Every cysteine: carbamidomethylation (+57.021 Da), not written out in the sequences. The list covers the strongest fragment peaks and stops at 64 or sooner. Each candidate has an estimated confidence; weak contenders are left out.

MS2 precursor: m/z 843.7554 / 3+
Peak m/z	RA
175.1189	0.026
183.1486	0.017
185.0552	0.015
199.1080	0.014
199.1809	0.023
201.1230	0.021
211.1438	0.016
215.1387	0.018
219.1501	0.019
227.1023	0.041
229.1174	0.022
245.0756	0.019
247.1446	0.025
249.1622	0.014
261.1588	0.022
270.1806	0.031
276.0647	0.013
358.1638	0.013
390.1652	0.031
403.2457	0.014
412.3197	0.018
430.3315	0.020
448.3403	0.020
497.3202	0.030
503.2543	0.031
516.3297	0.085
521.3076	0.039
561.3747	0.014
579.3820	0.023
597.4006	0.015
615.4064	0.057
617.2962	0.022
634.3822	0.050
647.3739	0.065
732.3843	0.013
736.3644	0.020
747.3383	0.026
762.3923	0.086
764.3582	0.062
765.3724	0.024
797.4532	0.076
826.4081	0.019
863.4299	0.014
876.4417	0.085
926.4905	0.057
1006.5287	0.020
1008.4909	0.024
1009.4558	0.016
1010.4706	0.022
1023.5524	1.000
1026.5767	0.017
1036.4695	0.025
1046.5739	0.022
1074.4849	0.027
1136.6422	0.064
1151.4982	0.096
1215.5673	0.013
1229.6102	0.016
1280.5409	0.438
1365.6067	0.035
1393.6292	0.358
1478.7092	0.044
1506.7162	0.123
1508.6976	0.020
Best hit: RVFIMDNCDELIPEYLNFIK
Confidence in the match: 0.99
Runners-up: n/a
Chemical formula: C115H177N27O33S2; Monoisotopic mass: 2528.2444 Da; Precursor error: +0.0 ppm; Matched intensity: 82%; Bonds covered: 14 of 19; Measured neutral mass: 2528.244 Da
Ion assignments:
IP-CO internal 183.1486
PE-CO internal 199.1080
IP internal 211.1438
VF-CO internal 219.1501
PE internal 227.1023
DE internal 245.0756
VF internal 247.1446
y4++ 261.1588
CD internal 276.0647
DEL internal 358.1638
PEY internal 390.1652
b3+ 403.2457
IPEY internal 503.2543
b4+ 516.3297
y4+ 521.3076
PEYLN internal 617.2962
y5+ 634.3822
b5+ 647.3739
b6+ 762.3923
PEYLNF internal 764.3582
y6+ 797.4532
b7+ 876.4417
y7+ 926.4905
y8-NH3+ 1006.5287
y8+ 1023.5524
b8+ 1036.4695
y9+ 1136.6422
b9+ 1151.4982
b10+ 1280.5409
b11+ 1393.6292
a12+ 1478.7092
b12+ 1506.7162

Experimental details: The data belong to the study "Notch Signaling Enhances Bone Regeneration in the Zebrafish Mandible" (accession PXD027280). Sample: Danio rerio. Conditions of this sample: material: regenerating mandible tissue. The sample was digested using trypsin. Recorded on Q Exactive HF. These are deconvoluted peaks, so an ion of higher charge, the precursor included, can appear at its 1+ m/z.